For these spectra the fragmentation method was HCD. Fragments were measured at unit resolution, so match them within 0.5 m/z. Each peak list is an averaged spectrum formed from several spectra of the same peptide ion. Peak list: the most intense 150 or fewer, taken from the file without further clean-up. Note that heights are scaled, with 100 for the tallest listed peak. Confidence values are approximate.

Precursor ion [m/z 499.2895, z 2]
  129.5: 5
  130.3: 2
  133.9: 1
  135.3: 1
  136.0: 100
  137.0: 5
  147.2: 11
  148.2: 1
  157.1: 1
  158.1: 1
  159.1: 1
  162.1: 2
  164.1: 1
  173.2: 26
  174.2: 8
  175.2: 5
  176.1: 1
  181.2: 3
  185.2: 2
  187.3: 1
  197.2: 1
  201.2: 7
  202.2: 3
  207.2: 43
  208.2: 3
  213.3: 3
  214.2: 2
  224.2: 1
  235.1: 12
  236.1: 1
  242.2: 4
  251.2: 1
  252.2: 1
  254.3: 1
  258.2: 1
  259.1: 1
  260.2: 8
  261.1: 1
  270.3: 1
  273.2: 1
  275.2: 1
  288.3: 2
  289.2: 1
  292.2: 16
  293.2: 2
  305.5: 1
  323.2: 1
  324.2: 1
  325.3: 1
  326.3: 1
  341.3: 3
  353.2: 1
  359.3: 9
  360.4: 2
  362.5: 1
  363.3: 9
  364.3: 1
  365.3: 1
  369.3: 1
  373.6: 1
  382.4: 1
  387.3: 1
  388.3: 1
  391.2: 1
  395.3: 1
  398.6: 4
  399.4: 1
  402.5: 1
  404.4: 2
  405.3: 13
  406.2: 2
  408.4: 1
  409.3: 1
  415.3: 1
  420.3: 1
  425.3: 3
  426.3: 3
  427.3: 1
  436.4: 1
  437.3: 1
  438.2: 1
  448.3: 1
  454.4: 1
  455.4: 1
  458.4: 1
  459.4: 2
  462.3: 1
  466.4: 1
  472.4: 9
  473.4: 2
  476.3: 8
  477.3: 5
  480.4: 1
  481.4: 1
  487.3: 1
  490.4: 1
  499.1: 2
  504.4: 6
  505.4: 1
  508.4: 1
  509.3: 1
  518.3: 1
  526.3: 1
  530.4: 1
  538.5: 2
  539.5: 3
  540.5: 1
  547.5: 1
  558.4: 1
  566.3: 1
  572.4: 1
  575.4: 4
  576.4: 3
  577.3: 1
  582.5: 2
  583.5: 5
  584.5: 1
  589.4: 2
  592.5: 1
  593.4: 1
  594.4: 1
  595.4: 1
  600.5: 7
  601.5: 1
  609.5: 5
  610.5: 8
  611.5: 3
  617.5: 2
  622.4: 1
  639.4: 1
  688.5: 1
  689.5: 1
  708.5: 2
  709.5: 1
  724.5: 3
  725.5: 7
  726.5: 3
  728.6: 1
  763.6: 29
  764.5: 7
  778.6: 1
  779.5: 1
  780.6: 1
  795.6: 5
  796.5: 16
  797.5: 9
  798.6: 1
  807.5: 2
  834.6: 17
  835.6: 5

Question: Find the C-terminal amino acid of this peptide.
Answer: That is lysine (K).

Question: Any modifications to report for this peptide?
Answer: None to report.

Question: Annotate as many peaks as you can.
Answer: y1 (147.2), a2 (207.2), b2 (235.1), y2-H2O (242.2), y2 (260.2), y3-H2O (341.3), y3 (359.3), y3 M+1 (360.4), y4 (472.4), y4 M+1 (473.4), y5-H2O (582.5), y5-NH3 (583.5), y5-NH3 M+1 (584.5), y5 (600.5), y5 M+1 (601.5), y6 (763.6), y6 M+1 (764.5), y7 (834.6), y7 M+1 (835.6)

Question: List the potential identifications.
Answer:
* YAYQIVLK | 99%

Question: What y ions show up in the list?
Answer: y1, y2, y3, y4, y5, y6 and y7.

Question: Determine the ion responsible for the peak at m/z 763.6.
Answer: Identity of m/z 763.6: y6 - the last 6 residues (YQIVLK), charge 1+.